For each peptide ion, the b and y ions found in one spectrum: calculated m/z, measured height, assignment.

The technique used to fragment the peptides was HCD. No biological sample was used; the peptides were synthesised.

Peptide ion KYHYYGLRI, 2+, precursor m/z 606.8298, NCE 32
132.102 34 y(1)
288.203 4 y(2)
292.166 12 b(2)
429.224 14 b(3)
458.309 11 y(4)
461.251 100 y(7)^2
541.283 5 b(8)^2
542.782 22 y(8)^2
592.288 4 b(4)
621.372 43 y(5)
784.435 68 y(6)
921.494 44 y(7)
1084.557 19 y(8)

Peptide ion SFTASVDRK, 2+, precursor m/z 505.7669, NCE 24
147.113 3 y(1)
235.108 48 b(2)
302.674 1 y(5)^2
303.214 24 y(2)
336.155 24 b(3)
338.193 5 y(6)^2
388.717 80 y(7)^2
407.193 5 b(4)
418.241 11 y(3)
432.714 1 b(8)^2
462.251 13 y(8)^2
494.225 3 b(5)
517.309 17 y(4)
593.293 1 b(6)
604.341 57 y(5)
675.378 58 y(6)
708.320 6 b(7)
776.426 100 y(7)
864.421 5 b(8)

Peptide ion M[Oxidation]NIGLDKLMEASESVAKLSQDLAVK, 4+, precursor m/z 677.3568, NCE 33
147.113 20 y(1)
246.181 11 y(2)
262.086 58 b(2)
317.218 6 y(3)
375.170 40 b(3)
430.302 9 y(4)
501.303 10 y(9)^2
536.822 14 y(10)^2
629.872 16 y(12)^2
660.302 9 b(6)
660.320 9 b(12)^2
694.393 17 y(13)^2
721.384 8 y(20)^3
737.909 22 y(14)^2
760.420 33 y(7)
773.428 39 y(15)^2
778.086 100 y(22)^3
788.397 10 b(7)
815.780 43 y(23)^3
837.949 50 y(16)^2
853.795 15 y(24)^3
873.504 31 y(8)
901.481 16 b(8)
903.469 49 y(17)^2
960.011 26 y(18)^2
1001.599 15 y(9)
1072.636 15 y(10)
1081.545 10 b(20)^2
1081.572 10 y(20)^2